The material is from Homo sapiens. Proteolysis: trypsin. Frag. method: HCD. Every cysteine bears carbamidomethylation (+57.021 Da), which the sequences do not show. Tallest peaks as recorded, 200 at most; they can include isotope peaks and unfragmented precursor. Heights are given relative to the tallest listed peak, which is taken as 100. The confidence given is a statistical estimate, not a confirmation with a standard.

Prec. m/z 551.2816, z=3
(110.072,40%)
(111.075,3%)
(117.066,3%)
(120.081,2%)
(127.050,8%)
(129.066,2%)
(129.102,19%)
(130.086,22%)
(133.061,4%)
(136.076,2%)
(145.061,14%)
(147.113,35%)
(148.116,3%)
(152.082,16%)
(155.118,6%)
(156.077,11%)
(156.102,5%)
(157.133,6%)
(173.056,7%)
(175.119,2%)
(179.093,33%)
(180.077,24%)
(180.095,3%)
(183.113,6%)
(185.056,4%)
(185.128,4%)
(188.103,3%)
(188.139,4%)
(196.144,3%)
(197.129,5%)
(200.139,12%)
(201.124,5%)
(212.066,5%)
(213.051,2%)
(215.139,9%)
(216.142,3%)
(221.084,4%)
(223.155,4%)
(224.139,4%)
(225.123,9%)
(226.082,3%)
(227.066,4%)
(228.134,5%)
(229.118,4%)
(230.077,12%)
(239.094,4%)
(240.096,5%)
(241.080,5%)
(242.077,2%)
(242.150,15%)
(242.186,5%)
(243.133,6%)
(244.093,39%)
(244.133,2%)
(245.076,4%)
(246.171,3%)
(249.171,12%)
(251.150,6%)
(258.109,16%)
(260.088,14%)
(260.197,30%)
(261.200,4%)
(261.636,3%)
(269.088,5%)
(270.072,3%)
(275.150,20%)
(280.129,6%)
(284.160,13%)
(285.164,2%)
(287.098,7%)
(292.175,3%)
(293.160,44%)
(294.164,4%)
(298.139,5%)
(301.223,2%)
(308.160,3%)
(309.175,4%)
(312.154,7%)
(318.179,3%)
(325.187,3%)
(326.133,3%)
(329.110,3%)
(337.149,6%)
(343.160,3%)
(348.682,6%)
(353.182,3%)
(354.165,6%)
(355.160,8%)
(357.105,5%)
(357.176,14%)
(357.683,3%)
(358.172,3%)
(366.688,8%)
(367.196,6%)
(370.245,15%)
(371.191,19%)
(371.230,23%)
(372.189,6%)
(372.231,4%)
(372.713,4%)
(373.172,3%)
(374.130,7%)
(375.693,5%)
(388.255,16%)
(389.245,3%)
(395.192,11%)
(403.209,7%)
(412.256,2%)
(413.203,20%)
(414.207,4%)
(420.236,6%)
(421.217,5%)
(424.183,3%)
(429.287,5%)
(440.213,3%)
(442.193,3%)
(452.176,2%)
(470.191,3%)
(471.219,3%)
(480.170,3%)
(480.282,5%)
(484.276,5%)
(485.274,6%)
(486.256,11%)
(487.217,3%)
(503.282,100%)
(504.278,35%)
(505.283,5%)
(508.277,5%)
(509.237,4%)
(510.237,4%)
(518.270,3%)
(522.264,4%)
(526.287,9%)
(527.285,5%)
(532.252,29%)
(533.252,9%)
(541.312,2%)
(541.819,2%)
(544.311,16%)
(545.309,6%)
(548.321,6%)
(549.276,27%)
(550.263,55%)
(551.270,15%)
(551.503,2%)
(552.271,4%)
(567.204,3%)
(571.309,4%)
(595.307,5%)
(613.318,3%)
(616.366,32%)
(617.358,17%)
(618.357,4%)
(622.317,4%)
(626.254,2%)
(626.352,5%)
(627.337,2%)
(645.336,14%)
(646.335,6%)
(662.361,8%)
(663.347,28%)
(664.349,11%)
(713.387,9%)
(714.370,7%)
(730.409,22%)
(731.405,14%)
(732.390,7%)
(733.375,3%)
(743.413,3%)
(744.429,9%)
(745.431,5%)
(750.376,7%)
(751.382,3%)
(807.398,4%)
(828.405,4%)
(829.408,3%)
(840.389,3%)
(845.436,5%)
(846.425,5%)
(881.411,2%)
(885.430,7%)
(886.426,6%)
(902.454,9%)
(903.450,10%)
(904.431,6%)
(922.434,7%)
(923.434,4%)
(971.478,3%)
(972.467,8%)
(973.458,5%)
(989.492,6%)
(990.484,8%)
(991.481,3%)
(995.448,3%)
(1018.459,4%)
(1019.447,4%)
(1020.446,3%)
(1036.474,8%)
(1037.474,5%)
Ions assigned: y1 at 147.11, y2 at 260.20, y3 at 388.26, y4 at 503.28, y5 at 616.37, y6 at 730.41, y7 at 845.44, y8 at 902.45, y9 at 989.49, b1 at 180.08, b2 at 293.16, b3 at 421.22, b5 at 663.35, b6 at 750.38, b6 2+ at 375.69, b7 at 807.40, b8 at 922.43, b9 at 1036.47, y1-H2O at 129.10, y1-NH3 at 130.09, y2-H2O at 242.19, y3-H2O at 370.25, y3-NH3 at 371.23, y4-H2O at 485.27, y4-NH3 at 486.26, y6-NH3 at 713.39, y7-NH3 at 828.41, y8-NH3 at 885.43, y9-H2O at 971.48, y9-NH3 at 972.47, b2-H2O at 275.15, b3-H2O at 403.21, b4-H2O at 532.25, b5-H2O at 645.34, b6-H2O 2+ at 366.69, b9-H2O at 1018.46, b9-NH3 at 1019.45, a1 at 152.08, internal-SG-CO at 117.07, internal-SG-H2O at 127.05, internal-SG at 145.06, internal-GD at 173.06, internal-LS-H2O at 183.11, internal-NI-CO at 200.14, internal-LS at 201.12, internal-EL-CO at 215.14, internal-EL-H2O at 225.12, internal-NI at 228.13, internal-ID at 229.12, internal-DN at 230.08, internal-QE-H2O at 240.10, internal-SGD-H2O at 242.08, internal-IQ at 242.15, internal-EL at 243.13, internal-DQ at 244.09, internal-QE at 258.11, internal-SGD at 260.09, internal-GDN at 287.10, internal-DNI at 343.16, internal-IQE-H2O at 353.18, internal-IDQ at 357.18, internal-IQE at 371.19, internal-LSGD at 373.17, internal-SGDN at 374.13, internal-NIDQ at 471.22, internal-IQEL at 484.28, immonium H at 110.07, immonium H M+1 at 111.08, y1 M+1 at 148.12, internal-EL-CO M+1 at 216.14, internal-EL M+1 at 244.13, y2 M+1 at 261.20, b2 M+1 at 294.16, y3-NH3 M+1 at 372.23, b4-H2O M+1 at 533.25, b5-H2O M+1 at 646.34, b5 M+1 at 664.35, b6 M+1 at 751.38, y7-NH3 M+1 at 829.41, y8-NH3 M+1 at 886.43, y8 M+1 at 903.45, b8 M+1 at 923.43, b9-NH3 M+1 at 1020.45, b9 M+1 at 1037.47
Peptide call: (+42.01)-HIQELSGDNIDQIK
Reliability: 99%
Mods: acetylation on the N-terminus; Theoretical neutral mass: 1650.8213 Da; Precursor mass error: +1.0 ppm; Share of listed intensity explained: 59%; Measured neutral mass: 1650.823 Da